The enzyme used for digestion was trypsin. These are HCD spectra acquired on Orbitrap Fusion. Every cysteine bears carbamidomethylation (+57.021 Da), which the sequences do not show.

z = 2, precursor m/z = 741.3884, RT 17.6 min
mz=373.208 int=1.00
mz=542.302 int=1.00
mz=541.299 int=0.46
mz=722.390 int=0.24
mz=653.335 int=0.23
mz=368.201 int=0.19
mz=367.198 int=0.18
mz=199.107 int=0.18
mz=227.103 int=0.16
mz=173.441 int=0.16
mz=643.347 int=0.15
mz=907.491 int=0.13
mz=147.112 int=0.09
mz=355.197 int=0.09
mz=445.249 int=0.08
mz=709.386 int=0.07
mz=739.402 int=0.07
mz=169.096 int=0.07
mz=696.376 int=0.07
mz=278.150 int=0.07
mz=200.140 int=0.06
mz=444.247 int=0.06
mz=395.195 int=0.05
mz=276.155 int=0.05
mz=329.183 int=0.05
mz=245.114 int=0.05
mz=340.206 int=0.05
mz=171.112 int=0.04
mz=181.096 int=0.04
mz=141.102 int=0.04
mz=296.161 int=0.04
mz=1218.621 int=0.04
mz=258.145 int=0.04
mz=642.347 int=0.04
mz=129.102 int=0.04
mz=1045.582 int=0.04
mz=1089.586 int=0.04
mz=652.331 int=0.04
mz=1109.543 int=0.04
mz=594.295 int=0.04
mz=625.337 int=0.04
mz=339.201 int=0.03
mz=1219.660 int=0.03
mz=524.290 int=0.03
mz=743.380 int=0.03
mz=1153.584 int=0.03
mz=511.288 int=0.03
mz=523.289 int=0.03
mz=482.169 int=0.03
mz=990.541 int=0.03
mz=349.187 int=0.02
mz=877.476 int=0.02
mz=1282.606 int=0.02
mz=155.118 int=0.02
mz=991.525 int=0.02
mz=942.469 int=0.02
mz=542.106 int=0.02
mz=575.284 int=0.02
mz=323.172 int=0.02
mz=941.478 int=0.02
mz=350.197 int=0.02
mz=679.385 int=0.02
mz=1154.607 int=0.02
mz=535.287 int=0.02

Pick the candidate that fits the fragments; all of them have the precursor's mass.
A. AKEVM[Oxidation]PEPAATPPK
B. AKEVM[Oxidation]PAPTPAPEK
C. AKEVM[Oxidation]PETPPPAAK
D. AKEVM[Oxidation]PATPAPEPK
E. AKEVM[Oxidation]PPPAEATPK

Pick B, AKEVM[Oxidation]PAPTPAPEK. The b and y ions that match come to 6 for A, 14 for B, 6 for C, 11 for D and 6 for E.

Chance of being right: 99%
Fragment assignments: 129.102 -> y1-18, 147.112 -> y1, 200.140 -> b2, 258.145 -> y2-18, 276.155 -> y2, 278.150 -> internal PTP-18, 296.161 -> internal PTP, 329.183 -> b3, 355.197 -> y3-18, 367.198 -> internal PAPT, 373.208 -> y3, 395.195 -> internal PAPE, 444.247 -> y4, 445.249 -> y9-18(2+), 511.288 -> b5-64, 523.289 -> y5-18, 535.287 -> internal PAPTPA, 541.299 -> y5, 575.284 -> b5, 642.347 -> y6, 709.386 -> precursor-64(2+), 739.402 -> y7, 743.380 -> b7, 877.476 -> b9-64, 907.491 -> y9, 941.478 -> b9, 1153.584 -> y11